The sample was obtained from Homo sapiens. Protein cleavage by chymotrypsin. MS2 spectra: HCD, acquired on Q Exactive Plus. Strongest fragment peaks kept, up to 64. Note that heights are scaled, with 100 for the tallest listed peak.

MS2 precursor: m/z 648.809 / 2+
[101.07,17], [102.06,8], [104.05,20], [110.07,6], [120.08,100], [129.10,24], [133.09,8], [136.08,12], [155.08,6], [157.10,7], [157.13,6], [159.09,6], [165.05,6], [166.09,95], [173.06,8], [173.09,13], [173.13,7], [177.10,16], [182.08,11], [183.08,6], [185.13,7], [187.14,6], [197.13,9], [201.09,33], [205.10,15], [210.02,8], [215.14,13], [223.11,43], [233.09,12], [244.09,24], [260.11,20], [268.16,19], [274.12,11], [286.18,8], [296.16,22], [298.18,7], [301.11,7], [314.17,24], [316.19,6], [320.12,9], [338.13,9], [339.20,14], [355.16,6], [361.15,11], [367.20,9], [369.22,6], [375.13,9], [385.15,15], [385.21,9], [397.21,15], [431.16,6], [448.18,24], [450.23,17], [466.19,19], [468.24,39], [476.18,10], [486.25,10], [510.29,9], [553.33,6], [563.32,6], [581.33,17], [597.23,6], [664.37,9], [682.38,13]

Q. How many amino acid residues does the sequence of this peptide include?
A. It has 12 residues.

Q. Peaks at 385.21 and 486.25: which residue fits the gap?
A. The difference is 101.04, which corresponds to threonine (T), residue mass 101.05.

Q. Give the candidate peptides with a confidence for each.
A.
1. EALATITMQDGF, near certain

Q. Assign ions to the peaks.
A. {"Q immonium": 101.07, "a1": 102.06, "M immonium": 104.05, "F immonium": 120.08, "AL-CO internal": 157.13, "y1": 166.09, "DG internal": 173.06, "a2": 173.09, "b2-H2O": 183.08, "AL internal": 185.13, "TI-CO internal": 187.14, "TI-H2O internal": 197.13, "b2": 201.09, "y2-H2O": 205.10, "TI internal": 215.14, "y2": 223.11, "TM internal": 233.09, "QD internal": 244.09, "MQ internal": 260.11, "a3": 286.18, "b3-H2O": 296.16, "TIT-H2O internal": 298.18, "QDG internal": 301.11, "b3": 314.17, "TIT internal": 316.19, "y3-H2O": 320.12, "y3": 338.13, "TMQ internal": 361.15, "b4-H2O": 367.20, "MQD internal": 375.13, "b4": 385.21, "y4-H2O": 448.18, "y4": 466.19, "b5-H2O": 468.24, "TMQD internal": 476.18, "b5": 486.25, "b6-H2O": 581.33, "y5": 597.23, "b7-H2O": 682.38}

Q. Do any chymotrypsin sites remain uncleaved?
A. Missed sites: 1, after L3.

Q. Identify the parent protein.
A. Myelin and lymphocyte protein (MAL, P21145), residues 106 to 117.

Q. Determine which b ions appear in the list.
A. b2, b3, b4 and b5.

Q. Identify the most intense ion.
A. The peak at m/z 120.08 is the ion F immonium, which here means the immonium ion of phenylalanine.